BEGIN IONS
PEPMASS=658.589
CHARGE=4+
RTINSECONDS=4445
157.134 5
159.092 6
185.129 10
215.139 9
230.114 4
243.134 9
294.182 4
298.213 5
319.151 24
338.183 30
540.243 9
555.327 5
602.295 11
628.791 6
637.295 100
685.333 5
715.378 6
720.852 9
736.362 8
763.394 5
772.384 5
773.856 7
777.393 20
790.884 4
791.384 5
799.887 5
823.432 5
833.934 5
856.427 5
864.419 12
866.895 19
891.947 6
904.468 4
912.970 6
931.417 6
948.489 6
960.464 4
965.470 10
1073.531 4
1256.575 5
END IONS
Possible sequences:
* ALIPHC(+57.02)GDGKDLYIITGAVPSDYR (90%)
Modified residues: carbamidomethylation on C6 | Calculated monoisotopic mass: 2630.3163 Da | Neutral mass: 2630.327 Da | Order not shown by the fragments: A1-L2, P4-Y13, T16-G17, S21-D22, Y23-R24
Peak identities: 637.295 y5, 338.183 y2, 319.151 y5 2+, 777.393 b14 2+, 965.470 y9, 185.129 b2, 720.852 b13 2+, 540.243 y4, 215.139 int. IT, 736.362 y6, 948.489 b18 2+, 912.970 b17 2+, 157.134 a2, 298.213 b3, 833.934 b15 2+, 230.114 int. TGA

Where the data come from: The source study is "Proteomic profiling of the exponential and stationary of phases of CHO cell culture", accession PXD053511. The sample under study is from Cricetulus griseus. Sample details: strain: CHO-K1GS (non-antibody producing); material: cell pellet; medium: CD FortiCHO with 4 mM L-glutamine; treatment: cycloheximide before harvest; dose: 100 µg/ml for 5 min; time: 96 h (exponential phase). enzyme=trypsin. Spectra from Orbitrap Eclipse, fragmentation method HCD.